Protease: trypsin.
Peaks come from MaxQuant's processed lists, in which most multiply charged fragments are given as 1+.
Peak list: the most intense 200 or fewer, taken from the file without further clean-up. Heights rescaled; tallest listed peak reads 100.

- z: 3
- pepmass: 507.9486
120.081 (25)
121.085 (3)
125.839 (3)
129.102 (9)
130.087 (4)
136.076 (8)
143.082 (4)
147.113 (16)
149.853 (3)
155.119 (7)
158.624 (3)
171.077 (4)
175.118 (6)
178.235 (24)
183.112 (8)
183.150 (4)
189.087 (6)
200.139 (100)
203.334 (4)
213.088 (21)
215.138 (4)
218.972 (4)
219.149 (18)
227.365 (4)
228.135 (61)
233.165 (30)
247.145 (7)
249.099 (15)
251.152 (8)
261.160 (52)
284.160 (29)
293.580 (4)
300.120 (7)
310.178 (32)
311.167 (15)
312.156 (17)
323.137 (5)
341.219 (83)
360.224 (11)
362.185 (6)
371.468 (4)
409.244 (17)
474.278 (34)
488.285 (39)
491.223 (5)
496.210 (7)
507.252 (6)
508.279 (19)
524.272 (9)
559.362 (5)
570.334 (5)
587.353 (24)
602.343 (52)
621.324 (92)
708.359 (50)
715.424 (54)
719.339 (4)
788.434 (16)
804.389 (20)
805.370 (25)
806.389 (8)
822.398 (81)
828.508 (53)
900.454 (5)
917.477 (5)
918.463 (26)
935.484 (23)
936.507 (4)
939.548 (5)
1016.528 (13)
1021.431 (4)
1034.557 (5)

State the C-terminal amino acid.
Residue: lysine (K).

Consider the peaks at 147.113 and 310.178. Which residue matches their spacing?
The match is tyrosine (Y): gap 163.065, residue mass 163.063.

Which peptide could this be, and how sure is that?
NILFVINSPDVYK
Probability correct: 99%
Next best: -

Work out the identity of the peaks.
147.11 = y1, 310.18 = y2, 409.24 = y3, 524.27 = y4, 621.32 = y5, 311.17 = y5^2, 708.36 = y6, 822.40 = y7, 935.48 = y8, 1034.56 = y9, 228.14 = b2, 341.22 = b3, 488.29 = b4, 587.35 = b5, 129.10 = y1-H2O, 130.09 = y1-NH3, 804.39 = y7-H2O, 805.37 = y7-NH3, 917.48 = y8-H2O, 918.46 = y8-NH3, 570.33 = b5-NH3, 200.14 = a2, 559.36 = a5, 213.09 = int PD, 219.15 = int FV-CO, 233.17 = int LF-CO, 247.15 = int FV, 261.16 = int LF, 300.12 = int SPD, 312.16 = int PDV, 120.08 = imm F, 136.08 = imm Y, 121.09 = imm F isotope